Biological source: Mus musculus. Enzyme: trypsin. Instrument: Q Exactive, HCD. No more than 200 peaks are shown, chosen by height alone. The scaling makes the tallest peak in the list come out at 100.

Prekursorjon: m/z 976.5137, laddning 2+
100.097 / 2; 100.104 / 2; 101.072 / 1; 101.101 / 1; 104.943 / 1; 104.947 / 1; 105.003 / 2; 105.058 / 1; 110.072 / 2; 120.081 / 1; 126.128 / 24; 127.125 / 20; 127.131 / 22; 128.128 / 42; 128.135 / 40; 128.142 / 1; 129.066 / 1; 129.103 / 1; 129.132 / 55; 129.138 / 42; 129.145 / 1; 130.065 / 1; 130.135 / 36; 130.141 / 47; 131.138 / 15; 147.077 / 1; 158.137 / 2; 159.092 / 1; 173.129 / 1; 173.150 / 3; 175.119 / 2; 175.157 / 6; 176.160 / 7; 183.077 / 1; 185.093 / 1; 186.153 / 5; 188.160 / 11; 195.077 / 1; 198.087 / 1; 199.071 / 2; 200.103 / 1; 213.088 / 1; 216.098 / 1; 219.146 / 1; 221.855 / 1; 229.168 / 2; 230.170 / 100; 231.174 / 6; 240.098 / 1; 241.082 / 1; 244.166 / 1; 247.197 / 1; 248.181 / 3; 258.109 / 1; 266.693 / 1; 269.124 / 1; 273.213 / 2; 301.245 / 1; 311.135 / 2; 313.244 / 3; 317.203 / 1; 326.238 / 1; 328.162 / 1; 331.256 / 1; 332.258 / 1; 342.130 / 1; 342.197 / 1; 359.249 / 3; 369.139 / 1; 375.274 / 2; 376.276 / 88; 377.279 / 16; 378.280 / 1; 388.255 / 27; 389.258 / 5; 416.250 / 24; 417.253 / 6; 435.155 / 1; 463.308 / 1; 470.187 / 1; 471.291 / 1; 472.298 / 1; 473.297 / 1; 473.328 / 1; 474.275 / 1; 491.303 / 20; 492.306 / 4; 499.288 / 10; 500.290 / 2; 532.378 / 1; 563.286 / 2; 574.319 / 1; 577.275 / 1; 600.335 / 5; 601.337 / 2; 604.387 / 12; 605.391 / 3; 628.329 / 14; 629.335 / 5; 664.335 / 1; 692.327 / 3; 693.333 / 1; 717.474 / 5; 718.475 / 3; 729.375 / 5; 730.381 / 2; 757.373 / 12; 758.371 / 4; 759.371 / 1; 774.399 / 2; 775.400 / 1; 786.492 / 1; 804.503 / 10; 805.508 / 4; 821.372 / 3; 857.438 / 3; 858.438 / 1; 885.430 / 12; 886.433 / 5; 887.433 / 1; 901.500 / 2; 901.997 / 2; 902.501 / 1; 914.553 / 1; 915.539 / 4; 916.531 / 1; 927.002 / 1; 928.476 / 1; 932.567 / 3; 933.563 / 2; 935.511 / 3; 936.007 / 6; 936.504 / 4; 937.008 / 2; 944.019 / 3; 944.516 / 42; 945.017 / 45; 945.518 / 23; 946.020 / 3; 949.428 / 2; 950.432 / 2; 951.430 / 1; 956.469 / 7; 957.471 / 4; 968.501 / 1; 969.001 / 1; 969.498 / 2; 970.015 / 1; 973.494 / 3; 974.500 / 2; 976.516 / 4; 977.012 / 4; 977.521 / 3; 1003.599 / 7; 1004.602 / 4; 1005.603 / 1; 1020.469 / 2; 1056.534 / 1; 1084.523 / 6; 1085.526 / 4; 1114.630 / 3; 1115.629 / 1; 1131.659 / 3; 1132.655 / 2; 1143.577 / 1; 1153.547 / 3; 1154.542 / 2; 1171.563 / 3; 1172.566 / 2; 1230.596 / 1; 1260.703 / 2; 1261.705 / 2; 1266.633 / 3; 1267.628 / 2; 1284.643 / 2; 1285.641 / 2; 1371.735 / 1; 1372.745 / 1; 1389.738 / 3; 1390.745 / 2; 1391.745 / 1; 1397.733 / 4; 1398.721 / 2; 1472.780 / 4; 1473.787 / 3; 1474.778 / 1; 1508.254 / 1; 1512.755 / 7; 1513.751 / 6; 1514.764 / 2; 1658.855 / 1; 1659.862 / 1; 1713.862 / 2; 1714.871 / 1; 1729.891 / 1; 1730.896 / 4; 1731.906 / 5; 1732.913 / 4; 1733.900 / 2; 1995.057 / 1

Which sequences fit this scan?
(+229.16)-WM(+15.99)EEQAQSLIDK(+229.16)
Match confidence: 0.99
Alternatives: none

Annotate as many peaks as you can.
whole tag (230.170); y1 (376.276); tag reporter (129.132); tag reporter (130.141); precursor-64^2+i (945.017); tag reporter (128.128); precursor-64^2 (944.516); tag reporter (129.138); tag reporter (128.135); tag reporter (130.135); a1 (388.255); b1 (416.250); tag reporter (126.128); precursor-64^2+2i (945.518); tag reporter (127.131); tag reporter (127.125); y2 (491.303); y1+i (377.279); tag reporter (131.138); b3-64 (628.329); b5-64 (885.430); b4-64 (757.373); y3 (604.387); b2-64 (499.288); y5 (804.503); b6-64 (956.469); y7 (1003.599); b11-64 (1512.755); whole tag+i (231.174); b7-64 (1084.523); b11-64+i (1513.751); b1+i (417.253); y4 (717.474); b5-64+i (886.433); b3-64+i (629.335); a1+i (389.258); precursor^2 (976.516); y11-64 (1472.780); y2+i (492.306); precursor^2+i (977.012); b4-64+i (758.371); b7-64+i (1085.526); y6-17 (915.539); b6-64+i (957.471); y5+i (805.508); b10-64 (1397.733); y7+i (1004.602); y3+i (605.391); precursor-64^2+3i (946.020); y6 (932.567); precursor^2+2i (977.521); y1-17 (359.249); b4 (821.372); y11-64+i (1473.787); b8-64 (1171.563); y8 (1131.659); y4+i (718.475); y10 (1389.738); y8-17 (1114.630); b3 (692.327); b9-64 (1284.643); b5 (949.428); y9+i (1261.705); b8-64+i (1172.566); b11-64+2i (1514.764); b2-64+i (500.290); b2 (563.286); y9 (1260.703); b6 (1020.469); y10+i (1390.745); y6+i (933.563); b9-64+i (1285.641); y8+i (1132.655); b5+i (950.432); imm(W) (159.092); y10-18 (1371.735); y5-18 (786.492); b5-64+2i (887.433); a3 (664.335); y8-17+i (1115.629); y7+2i (1005.603); y6-18 (914.553); b5+2i (951.430); y1+2i (378.280); y2-18 (473.297); y10+2i (1391.745); imm(Q) (101.072); y10-18+i (1372.745); y2-17 (474.275); b4-64+2i (759.371); b3+i (693.333); tag reporter (129.145); int QAQ (328.162); tag reporter (128.142)

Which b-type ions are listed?
b1, b2, b3, b4, b5 and b6.

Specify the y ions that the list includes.
y1, y2, y3, y4, y5, y6, y7, y8, y9 and y10.

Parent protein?
U1 small nuclear ribonucleoprotein C (Snrpc, Q62241), residues 41 to 52.